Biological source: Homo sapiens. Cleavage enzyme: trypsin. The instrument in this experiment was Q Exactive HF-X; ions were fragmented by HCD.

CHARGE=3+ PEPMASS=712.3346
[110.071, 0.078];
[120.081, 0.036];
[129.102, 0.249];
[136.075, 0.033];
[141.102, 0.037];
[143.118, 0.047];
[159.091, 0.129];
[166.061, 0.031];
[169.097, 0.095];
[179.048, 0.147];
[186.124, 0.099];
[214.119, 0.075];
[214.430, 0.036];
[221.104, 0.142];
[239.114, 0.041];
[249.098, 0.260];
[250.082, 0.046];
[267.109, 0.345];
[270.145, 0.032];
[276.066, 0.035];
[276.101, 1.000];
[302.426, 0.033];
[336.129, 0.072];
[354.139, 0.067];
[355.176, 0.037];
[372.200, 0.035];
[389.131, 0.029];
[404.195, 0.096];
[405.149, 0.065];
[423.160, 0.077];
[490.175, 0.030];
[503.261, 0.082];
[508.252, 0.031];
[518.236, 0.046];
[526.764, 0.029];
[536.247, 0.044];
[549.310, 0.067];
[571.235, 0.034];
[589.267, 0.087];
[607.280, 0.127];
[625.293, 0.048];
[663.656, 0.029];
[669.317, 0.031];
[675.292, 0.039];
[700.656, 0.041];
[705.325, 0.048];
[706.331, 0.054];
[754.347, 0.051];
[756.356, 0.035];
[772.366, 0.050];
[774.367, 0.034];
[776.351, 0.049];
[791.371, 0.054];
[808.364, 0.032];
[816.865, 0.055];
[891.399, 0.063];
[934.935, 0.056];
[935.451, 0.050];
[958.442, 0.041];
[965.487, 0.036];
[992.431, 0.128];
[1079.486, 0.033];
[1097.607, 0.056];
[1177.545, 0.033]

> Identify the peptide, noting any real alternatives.
EHSSLAFWK[Carbamidomethyl]TDASDVKPC[Carbamidomethyl]
Estimated probability: 90%

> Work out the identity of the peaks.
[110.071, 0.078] immonium H;
[120.081, 0.036] immonium F;
[129.102, 0.249] n/a;
[136.075, 0.033] n/a;
[141.102, 0.037] n/a;
[143.118, 0.047] n/a;
[159.091, 0.129] immonium W;
[166.061, 0.031] n/a;
[169.097, 0.095] n/a;
[179.048, 0.147] y1;
[186.124, 0.099] n/a;
[214.119, 0.075] n/a;
[214.430, 0.036] n/a;
[221.104, 0.142] n/a;
[239.114, 0.041] a2;
[249.098, 0.260] b2-H2O;
[250.082, 0.046] n/a;
[267.109, 0.345] b2;
[270.145, 0.032] n/a;
[276.066, 0.035] n/a;
[276.101, 1.000] y2;
[302.426, 0.033] n/a;
[336.129, 0.072] b3-H2O;
[354.139, 0.067] b3;
[355.176, 0.037] n/a;
[372.200, 0.035] internal-WK[Carbamidomethyl];
[389.131, 0.029] internal-DASD;
[404.195, 0.096] y3;
[405.149, 0.065] n/a;
[423.160, 0.077] b4-H2O;
[490.175, 0.030] n/a;
[503.261, 0.082] y4;
[508.252, 0.031] n/a;
[518.236, 0.046] n/a;
[526.764, 0.029] n/a;
[536.247, 0.044] b5-H2O;
[549.310, 0.067] n/a;
[571.235, 0.034] n/a;
[589.267, 0.087] n/a;
[607.280, 0.127] b6-H2O;
[625.293, 0.048] b6;
[663.656, 0.029] n/a;
[669.317, 0.031] y17^3;
[675.292, 0.039] n/a;
[700.656, 0.041] n/a;
[705.325, 0.048] y6;
[706.331, 0.054] precursor-H2O^3;
[754.347, 0.051] b7-H2O;
[756.356, 0.035] n/a;
[772.366, 0.050] b7;
[774.367, 0.034] n/a;
[776.351, 0.049] y7;
[791.371, 0.054] y13^2;
[808.364, 0.032] b14-NH3^2;
[816.865, 0.055] b14^2;
[891.399, 0.063] n/a;
[934.935, 0.056] y16^2;
[935.451, 0.050] n/a;
[958.442, 0.041] b8;
[965.487, 0.036] n/a;
[992.431, 0.128] y9;
[1079.486, 0.033] n/a;
[1097.607, 0.056] n/a;
[1177.545, 0.033] y10